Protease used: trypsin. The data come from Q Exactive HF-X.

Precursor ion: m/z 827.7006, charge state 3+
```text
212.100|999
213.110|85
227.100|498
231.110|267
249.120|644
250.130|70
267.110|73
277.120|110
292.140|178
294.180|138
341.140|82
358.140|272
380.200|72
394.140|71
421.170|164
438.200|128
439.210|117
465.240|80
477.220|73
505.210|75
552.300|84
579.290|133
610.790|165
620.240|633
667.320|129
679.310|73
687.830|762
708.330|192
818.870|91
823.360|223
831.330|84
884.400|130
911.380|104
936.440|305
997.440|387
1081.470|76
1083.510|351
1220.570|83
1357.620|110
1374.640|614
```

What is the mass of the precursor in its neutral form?
The expression (m/z − 1.00728) × 3 evaluates to 2480.080 Da.

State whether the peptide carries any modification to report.
Nope.

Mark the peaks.
m/z 294.18: y2
m/z 465.24: y4
m/z 579.29: y5
m/z 708.33: y6
m/z 823.36: y7
m/z 936.44: y8
m/z 1083.51: y9
m/z 1220.57: y10
m/z 610.79: y10^2
m/z 1374.64: y12
m/z 687.83: y12^2
m/z 818.87: y14^2
m/z 884.40: y15^2
m/z 997.44: y17^2
m/z 277.12: b2
m/z 1357.62: y12-NH3
m/z 679.31: y12-NH3^2
m/z 249.12: a2
m/z 292.14: PGH internal
m/z 358.14: PEM internal
m/z 394.14: MFD internal
m/z 438.20: PNPE internal
m/z 439.21: PGHF internal
m/z 505.21: PEMF internal
m/z 620.24: PEMFD internal
m/z 667.32: PGHFLD internal

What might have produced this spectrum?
{"EFPNPEMFDPGHFLDENGNFK": "confident"}

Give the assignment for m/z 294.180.
m/z 294.180: y2, the last 2 residues (FK), charge 1+.

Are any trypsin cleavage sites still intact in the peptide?
No missed sites.

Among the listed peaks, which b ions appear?
b2.

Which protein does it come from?
Cytochrome P450 2C7 (Cyp2c7, P05179), residues 400 to 420; number of other genes with the same peptide: 8.